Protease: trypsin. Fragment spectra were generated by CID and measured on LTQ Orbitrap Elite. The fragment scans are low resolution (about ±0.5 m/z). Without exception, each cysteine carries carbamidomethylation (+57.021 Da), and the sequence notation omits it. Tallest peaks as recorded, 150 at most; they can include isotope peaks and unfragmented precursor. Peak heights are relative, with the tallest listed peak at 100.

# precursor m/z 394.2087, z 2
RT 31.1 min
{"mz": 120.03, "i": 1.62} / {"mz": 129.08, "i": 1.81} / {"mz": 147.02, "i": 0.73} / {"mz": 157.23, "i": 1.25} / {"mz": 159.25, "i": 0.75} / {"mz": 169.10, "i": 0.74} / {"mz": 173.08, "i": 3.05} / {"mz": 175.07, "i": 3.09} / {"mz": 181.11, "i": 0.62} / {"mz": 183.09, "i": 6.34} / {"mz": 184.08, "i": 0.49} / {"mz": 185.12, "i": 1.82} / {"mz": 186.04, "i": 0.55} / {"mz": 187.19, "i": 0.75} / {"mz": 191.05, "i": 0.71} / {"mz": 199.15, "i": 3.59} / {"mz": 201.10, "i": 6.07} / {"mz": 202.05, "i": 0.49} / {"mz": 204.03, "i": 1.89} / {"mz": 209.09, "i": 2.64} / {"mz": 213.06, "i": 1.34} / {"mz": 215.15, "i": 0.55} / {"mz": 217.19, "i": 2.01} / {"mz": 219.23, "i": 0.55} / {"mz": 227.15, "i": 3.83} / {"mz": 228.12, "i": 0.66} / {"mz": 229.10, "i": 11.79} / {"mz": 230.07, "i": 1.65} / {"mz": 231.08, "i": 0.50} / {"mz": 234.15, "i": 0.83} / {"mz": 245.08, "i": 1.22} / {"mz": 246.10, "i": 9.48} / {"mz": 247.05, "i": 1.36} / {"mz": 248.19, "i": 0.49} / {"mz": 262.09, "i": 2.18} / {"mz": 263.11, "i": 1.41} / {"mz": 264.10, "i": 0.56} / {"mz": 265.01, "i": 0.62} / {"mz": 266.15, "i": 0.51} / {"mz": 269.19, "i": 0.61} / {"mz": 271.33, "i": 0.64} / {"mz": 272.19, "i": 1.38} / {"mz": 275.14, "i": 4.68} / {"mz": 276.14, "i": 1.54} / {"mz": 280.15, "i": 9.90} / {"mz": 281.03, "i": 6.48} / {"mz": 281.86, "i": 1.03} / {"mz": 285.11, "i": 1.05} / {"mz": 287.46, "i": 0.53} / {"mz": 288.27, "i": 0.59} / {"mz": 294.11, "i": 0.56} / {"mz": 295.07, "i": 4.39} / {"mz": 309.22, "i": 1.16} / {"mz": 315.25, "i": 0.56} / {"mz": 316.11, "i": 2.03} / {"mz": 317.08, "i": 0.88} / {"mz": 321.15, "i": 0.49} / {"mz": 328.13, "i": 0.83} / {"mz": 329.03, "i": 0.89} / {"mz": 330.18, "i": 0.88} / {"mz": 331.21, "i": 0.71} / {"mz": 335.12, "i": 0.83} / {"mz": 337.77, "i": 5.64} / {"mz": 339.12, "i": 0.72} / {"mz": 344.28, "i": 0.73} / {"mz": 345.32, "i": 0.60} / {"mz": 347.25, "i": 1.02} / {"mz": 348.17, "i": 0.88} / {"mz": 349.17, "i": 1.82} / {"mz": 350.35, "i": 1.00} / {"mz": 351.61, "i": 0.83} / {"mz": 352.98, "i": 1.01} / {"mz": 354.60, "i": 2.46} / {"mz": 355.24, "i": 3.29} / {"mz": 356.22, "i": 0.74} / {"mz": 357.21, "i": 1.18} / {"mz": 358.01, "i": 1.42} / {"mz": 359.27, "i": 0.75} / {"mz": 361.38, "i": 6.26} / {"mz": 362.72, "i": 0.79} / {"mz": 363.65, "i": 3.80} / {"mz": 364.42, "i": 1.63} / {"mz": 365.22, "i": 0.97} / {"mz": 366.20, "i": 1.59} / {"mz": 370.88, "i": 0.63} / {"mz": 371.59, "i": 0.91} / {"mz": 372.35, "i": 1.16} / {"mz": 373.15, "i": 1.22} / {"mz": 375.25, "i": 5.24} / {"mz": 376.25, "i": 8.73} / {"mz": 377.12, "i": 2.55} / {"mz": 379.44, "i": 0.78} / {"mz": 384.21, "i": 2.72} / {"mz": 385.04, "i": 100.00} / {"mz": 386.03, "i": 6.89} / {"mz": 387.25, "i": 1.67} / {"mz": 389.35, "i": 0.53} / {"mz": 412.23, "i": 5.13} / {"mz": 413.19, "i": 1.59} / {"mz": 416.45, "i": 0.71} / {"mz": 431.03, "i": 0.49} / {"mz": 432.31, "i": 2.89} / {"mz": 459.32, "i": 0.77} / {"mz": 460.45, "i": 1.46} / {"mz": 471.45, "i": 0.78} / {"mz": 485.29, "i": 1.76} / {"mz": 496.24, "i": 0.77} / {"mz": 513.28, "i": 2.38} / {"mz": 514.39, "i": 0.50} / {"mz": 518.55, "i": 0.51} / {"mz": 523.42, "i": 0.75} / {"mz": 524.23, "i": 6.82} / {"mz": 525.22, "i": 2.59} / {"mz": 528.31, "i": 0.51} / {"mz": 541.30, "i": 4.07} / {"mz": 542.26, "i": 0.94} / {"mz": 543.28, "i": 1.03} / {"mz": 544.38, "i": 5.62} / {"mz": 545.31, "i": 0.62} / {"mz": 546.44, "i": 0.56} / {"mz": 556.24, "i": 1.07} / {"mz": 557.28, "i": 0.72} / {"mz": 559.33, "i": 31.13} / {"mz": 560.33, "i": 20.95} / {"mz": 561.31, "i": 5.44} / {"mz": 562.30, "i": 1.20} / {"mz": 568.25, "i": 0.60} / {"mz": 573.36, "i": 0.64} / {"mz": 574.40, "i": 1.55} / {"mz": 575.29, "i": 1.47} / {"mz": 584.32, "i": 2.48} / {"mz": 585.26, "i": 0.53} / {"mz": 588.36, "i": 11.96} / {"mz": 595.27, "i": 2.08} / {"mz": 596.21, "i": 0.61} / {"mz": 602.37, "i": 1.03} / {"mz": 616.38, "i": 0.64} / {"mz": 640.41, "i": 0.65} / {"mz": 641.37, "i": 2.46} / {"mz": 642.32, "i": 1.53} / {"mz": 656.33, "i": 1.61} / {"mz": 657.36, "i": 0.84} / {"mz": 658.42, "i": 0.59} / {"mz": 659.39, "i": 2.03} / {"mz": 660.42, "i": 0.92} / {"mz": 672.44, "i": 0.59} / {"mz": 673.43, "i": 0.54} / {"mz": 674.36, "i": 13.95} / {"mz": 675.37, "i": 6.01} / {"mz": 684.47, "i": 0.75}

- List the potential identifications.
  LDFHAGK
Chance of being right: 99%

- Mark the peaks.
  parent-18^2 385.04 | y5 559.33 | y6 674.36 | b2 229.10 | y5^2 280.15 | b3 376.25 | a2 201.10 | y6 iso1 675.37 | y4 412.23 | y3 275.14 | y5-18 541.30 | b3 iso1 377.12 | b5 584.32 | b6 641.37 | b4 513.28 | y4 iso1 413.19 | y5-18 iso1 542.26 | b5 iso1 585.26 | b4 iso1 514.39

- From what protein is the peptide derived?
  Rqc2 homolog RqcH (rqcH, A0A7V9Z4V4), residues 185 to 191.

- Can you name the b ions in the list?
  b2, b3, b4, b5 and b6.

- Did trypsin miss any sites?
  No site was missed.

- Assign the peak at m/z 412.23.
  Identity of m/z 412.23: y4 - the last 4 residues (HAGK), charge 1+.